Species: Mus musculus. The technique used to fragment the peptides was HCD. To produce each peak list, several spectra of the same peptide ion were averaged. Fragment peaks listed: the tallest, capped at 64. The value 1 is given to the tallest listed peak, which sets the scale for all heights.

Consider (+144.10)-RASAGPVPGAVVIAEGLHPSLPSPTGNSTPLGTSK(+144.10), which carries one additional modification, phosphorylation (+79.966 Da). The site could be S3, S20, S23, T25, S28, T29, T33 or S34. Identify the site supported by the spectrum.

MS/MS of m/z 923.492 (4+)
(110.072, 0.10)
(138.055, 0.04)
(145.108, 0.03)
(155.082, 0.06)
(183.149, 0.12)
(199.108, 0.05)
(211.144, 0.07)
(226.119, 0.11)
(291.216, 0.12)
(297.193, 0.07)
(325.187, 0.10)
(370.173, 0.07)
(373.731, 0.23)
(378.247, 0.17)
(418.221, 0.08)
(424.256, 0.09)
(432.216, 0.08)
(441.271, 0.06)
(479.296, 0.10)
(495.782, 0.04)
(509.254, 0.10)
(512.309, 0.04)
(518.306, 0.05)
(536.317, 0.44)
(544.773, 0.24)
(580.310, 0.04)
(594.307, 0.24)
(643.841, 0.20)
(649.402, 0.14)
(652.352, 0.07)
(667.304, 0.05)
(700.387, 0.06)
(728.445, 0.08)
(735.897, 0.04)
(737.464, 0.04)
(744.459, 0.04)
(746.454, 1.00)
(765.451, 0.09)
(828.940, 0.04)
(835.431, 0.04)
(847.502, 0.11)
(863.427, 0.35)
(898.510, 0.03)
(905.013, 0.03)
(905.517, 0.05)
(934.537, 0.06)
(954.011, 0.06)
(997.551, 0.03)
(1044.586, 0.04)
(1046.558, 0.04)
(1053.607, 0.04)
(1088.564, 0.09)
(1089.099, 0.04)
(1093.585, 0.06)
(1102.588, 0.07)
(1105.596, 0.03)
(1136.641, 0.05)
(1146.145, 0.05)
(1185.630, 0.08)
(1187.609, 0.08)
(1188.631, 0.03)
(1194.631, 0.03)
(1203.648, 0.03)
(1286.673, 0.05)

Modification site S3, peptide (+144.10)-RAS(+79.97)AGPVPGAVVIAEGLHPSLPSPTGNSTPLGTSK(+144.10). Compatible with b9++ at 509.254, b11++ at 594.307 and b7 at 863.427: S3. Not compatible: S20. S3 accounts for b9++ at 509.254, b11++ at 594.307 and b7 at 863.427, which S23 cannot do. The evidence from b11++ at 594.307, b12++ at 643.841 and b7 at 863.427 fits S3 and not T25.

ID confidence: secure, 99%
Matched peaks: 291.216 y1 | 378.247 y2 | 479.296 y3 | 536.317 y4 | 649.402 y5 | 746.454 y6 | 373.731 y6++ | 847.502 y7 | 424.256 y7++ | 934.537 y8 | 1105.596 y10 | 652.352 y12++ | 1046.558 y20++ | 667.304 b5 | 863.427 b7 | 432.216 b7++ | 509.254 b9++ | 544.773 b10++ | 1187.609 b11 | 594.307 b11++ | 1286.673 b12 | 643.841 b12++ | 700.387 b13++ | 735.897 b14++ | 828.940 b16++ | 954.011 b18++ | 1102.588 b21++ | 1194.631 b23++ | 518.306 y4-H2O | 728.445 y6-H2O | 1188.631 y11-H2O | 441.271 b3-H3PO4 | 512.309 b4-H3PO4 | 765.451 b7-H3PO4 | 495.782 b10-H3PO4++ | 905.013 b18-H3PO4++ | 1053.607 b21-H3PO4++ | 1093.585 b21-H2O++ | 1185.630 b23-H2O++ | 835.431 a7 | 155.082 internal GP | 183.149 internal LP-CO | 199.108 internal PT | 211.144 internal LP | 226.119 internal AGP | 325.187 internal AGPV | 370.173 internal PTGN | 110.072 imm(H) | 145.108 intact tag | 905.517 b18-H3PO4++ isotope